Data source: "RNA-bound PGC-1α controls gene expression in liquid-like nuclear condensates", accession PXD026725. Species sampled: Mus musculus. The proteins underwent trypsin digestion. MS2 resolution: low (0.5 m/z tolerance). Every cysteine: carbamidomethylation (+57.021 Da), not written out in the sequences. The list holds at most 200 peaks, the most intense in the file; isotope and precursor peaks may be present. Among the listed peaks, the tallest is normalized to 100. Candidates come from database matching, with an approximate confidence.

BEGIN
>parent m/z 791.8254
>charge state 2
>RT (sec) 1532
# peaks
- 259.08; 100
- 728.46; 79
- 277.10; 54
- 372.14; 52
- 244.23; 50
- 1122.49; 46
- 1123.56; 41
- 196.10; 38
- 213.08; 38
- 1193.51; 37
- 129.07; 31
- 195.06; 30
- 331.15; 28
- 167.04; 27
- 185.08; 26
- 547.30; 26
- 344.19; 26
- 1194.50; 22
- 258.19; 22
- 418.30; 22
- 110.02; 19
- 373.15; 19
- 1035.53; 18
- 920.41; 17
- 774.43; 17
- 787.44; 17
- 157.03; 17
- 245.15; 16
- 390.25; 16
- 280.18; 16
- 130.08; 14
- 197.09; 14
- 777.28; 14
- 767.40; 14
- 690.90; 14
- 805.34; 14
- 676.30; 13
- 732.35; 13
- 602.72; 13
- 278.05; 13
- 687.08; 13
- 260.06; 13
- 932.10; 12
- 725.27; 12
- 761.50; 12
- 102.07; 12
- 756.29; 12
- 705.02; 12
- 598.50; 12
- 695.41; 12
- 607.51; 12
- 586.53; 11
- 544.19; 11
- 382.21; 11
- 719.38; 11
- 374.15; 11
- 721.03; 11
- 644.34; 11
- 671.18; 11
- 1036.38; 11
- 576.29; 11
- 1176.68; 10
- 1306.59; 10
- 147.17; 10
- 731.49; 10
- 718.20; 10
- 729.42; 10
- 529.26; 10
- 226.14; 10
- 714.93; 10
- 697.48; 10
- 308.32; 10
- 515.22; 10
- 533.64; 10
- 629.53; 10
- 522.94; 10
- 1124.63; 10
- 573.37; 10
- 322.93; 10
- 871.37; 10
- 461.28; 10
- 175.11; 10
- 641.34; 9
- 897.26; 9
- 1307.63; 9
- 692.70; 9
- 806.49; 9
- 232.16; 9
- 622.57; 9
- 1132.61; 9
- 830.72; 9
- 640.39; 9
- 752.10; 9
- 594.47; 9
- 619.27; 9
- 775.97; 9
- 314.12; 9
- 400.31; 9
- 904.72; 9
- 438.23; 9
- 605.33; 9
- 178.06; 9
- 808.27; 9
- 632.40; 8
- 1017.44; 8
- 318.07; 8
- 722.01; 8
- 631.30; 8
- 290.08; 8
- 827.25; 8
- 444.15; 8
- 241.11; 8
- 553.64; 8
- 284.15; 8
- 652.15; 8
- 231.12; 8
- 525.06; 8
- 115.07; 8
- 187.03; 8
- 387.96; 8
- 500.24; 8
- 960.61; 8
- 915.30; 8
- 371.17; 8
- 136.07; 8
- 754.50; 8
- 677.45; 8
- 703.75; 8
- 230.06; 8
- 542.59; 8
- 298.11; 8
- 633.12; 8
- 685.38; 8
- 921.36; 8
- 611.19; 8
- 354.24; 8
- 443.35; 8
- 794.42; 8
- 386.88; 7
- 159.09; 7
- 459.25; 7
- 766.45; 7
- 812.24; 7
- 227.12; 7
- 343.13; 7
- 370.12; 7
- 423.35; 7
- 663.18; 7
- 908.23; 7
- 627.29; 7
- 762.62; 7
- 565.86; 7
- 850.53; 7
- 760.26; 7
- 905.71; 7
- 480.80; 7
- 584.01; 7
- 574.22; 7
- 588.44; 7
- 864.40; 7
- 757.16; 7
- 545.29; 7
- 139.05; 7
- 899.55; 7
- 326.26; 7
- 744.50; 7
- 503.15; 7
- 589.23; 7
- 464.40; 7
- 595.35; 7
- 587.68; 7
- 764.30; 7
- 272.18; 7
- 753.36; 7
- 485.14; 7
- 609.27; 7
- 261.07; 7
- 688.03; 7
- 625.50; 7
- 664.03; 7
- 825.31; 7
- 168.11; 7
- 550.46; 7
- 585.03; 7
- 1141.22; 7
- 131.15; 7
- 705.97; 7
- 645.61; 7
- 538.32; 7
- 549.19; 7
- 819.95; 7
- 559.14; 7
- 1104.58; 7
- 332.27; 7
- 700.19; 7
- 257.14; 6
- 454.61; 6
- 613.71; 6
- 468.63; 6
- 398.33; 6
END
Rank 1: EM(ox)LASDDEEESSPK
Confidence: 99%
Also possible: none close
Precursor mass error: +0.7 ppm
Share of listed intensity explained: 29%
Bonds covered: 12 of 13
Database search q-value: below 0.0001
From protein: Nexilin (Nexn, Q7TPW1)
Residues: 12-25
Species: Mus musculus
Observed mass: 1581.636 Da
Order not fixed by the main ion series: E1-M2
Marked peaks: 147.17 y1; 244.23 y2; 331.15 y3; 418.30 y4; 547.30 y5; 676.30 y6; 805.34 y7; 920.41 y8; 1035.53 y9; 1122.49 y10; 1193.51 y11; 1306.59 y12; 277.10 b2; 390.25 b3; 461.28 b4; 129.07 y1-H2O; 226.14 y2-H2O; 529.26 y5-H2O; 1017.44 y9-H2O; 259.08 b2-H2O; 372.14 b3-H2O; 760.26 b7-H2O; 102.07 a1; 373.15 b3-H2O 13C; 921.36 y8 13C; 1123.56 y10 13C; 1194.50 y11 13C; 1307.63 y12 13C